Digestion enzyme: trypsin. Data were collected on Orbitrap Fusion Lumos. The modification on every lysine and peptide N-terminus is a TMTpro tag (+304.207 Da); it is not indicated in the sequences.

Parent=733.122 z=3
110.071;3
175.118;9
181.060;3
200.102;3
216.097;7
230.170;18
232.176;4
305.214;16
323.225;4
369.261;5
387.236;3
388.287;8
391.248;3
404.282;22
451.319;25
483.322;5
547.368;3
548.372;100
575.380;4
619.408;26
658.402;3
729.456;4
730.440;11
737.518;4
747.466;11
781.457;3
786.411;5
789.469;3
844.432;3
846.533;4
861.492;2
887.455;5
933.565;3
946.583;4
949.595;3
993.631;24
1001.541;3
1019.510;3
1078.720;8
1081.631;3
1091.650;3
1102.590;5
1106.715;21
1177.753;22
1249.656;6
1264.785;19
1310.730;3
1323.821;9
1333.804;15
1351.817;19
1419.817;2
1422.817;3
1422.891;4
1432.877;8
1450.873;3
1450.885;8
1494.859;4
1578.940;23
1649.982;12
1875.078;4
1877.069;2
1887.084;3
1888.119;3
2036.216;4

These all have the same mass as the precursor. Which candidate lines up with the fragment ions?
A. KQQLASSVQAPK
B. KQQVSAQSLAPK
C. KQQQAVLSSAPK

Candidate A: KQQLASSVQAPK. The number of matched b and y ions is 16 for A, 8 for B and 8 for C.

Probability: 0.99
Labelled peaks: [(451.319, "y1"), (548.372, "y2"), (619.408, "y3"), (747.466, "y4"), (846.533, "y5"), (933.565, "y6"), (737.518, "b1"), (369.261, "b1++"), (993.631, "b3"), (1106.715, "b4"), (1177.753, "b5"), (1264.785, "b6"), (1351.817, "b7"), (1450.885, "b8"), (1578.940, "b9"), (1649.982, "b10"), (729.456, "y4-H2O"), (730.440, "y4-NH3"), (1333.804, "b7-H2O"), (1432.877, "b8-H2O"), (781.457, "b9-NH3++"), (1078.720, "a4"), (1323.821, "a7"), (1422.891, "a8"), (200.102, "QA internal"), (305.214, "intact tag")]